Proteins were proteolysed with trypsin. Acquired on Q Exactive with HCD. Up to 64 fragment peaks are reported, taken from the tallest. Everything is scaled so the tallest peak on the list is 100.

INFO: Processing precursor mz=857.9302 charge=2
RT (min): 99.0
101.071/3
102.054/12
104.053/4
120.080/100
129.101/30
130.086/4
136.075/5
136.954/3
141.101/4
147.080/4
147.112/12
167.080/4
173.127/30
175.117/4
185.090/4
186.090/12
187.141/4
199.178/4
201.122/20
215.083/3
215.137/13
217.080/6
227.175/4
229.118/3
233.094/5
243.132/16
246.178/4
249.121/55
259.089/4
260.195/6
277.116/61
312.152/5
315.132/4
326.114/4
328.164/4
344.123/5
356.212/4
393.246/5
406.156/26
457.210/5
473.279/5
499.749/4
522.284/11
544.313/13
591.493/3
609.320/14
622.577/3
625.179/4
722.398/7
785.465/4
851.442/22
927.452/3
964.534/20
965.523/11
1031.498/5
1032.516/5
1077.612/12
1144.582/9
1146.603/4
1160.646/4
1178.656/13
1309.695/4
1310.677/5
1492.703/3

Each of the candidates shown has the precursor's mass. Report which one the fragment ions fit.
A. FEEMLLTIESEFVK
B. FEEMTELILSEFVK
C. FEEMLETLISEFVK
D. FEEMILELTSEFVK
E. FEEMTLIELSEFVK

E, peptide FEEMTLIELSEFVK. Matched ions (b and y): 10 for A, 11 for B, 10 for C, 9 for D and 13 for E.

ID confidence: 0.99
Fragment matches:
102.054: immonium E
104.053: immonium M
120.080: immonium F
129.101: y1-H2O
130.086: y1-NH3
147.112: y1
173.127: internal LS-CO
187.141: internal TL-CO
199.178: internal LI-CO
201.122: internal LS
215.083: internal MT-H2O
215.137: internal TL
217.080: internal SE
227.175: internal LI
233.094: internal MT
243.132: internal IE
246.178: y2
249.121: a2
259.089: internal EE
277.116: b2
356.212: internal LIE
393.246: y3
406.156: b3
522.284: y4
609.320: y5
722.398: y6
851.442: y7
964.534: y8
1077.612: y9
1160.646: y10-H2O
1178.656: y10
1309.695: y11